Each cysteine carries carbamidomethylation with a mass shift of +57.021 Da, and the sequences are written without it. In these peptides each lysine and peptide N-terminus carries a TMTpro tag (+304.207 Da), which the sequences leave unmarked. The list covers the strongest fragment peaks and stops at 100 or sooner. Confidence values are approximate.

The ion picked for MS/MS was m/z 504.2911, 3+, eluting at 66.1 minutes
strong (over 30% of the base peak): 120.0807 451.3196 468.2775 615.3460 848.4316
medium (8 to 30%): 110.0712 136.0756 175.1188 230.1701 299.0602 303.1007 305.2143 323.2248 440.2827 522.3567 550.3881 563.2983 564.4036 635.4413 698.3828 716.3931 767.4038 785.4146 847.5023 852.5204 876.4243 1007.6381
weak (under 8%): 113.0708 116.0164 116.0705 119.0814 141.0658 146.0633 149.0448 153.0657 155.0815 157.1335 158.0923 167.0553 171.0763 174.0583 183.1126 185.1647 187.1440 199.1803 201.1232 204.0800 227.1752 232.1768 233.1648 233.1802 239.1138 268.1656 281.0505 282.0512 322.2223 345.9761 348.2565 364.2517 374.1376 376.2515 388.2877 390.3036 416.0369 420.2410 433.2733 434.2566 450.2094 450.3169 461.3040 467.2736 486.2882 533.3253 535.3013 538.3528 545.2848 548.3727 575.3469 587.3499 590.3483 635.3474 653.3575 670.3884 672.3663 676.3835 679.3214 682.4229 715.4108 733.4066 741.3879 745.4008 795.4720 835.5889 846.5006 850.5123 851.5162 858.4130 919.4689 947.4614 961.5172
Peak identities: y1 = 451.3196, y2 = 564.4036, y3 = 635.4413, y4 = 795.4720, b1 = 468.2775, b2 = 615.3460, b3 = 716.3931, b4 = 876.4243, b5 = 947.4614, b3-H2O = 698.3828, b4-H2O = 858.4130, a1 = 440.2827, a2 = 587.3499, a4 = 848.4316, a5 = 919.4689, imm(F) = 120.0807, imm(Y) = 136.0756, whole tag = 305.2143
Proposed peptide: YFTCALK
Confidence: 99%
Mods: only the fixed ones
Elemental formula: C58[13C]14H113N11[15N]4O17S
Monoisotopic mass: 1509.8511 Da
Precursor mass error: +0.3 ppm
Share of listed intensity explained: 50%
Bonds covered: 6 of 6
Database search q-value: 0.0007
Source protein: Ubiquitin carboxyl-terminal hydrolase CYLD (Cyld, Q66H62)
Taxon: Rattus norvegicus
Precursor neutral mass: 1509.851 Da

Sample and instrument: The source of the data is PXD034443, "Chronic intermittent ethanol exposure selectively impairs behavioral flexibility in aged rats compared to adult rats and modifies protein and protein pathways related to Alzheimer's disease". The sample derives from Rattus norvegicus. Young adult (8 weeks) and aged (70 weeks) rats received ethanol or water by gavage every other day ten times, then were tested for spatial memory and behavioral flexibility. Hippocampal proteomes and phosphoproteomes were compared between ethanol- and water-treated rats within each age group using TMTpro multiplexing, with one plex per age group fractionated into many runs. Conditions of this sample: material: hippocampus; time: young adult (8 weeks old at start); tmt mix: ethanol gavage and water gavage rats; fraction: 19. Protein cleavage by trypsin. Spectrometer: Q Exactive HF.